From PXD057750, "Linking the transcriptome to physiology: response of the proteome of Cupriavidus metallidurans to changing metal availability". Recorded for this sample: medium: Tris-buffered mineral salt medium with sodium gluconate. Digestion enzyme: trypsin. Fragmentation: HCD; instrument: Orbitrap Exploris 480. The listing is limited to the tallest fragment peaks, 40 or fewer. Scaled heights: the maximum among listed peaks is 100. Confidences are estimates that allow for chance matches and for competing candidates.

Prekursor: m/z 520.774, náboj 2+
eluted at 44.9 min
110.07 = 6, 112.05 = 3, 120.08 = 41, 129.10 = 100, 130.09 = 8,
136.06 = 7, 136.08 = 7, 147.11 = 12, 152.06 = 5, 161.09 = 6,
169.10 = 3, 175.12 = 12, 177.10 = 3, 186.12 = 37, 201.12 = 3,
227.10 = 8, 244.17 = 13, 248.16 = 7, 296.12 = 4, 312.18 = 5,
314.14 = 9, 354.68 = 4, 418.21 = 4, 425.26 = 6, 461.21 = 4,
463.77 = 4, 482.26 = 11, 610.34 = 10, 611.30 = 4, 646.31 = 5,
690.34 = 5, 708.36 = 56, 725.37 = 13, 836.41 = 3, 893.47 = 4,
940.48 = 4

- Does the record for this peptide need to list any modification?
  No, none.

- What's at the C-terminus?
  K, lysine.

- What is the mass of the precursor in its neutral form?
  From (m/z − 1.00728) × 2 we get 1039.533 Da.

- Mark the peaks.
  y1 +K 147.11
y2 +T 248.16
y4 +SF 482.26
y5 +E 611.30
y6 +P 708.36
y6++ 354.68
y8 +GK 893.47
b6 646.31
y1-H2O 129.10
y1-NH3 130.09
y6-H2O 690.34
a2 177.10
int(PES-H2O) 296.12
int(PES) 314.14
immonium F 120.08

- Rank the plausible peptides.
  FGKPESFTK (very high)

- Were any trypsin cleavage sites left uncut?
  Count: 0.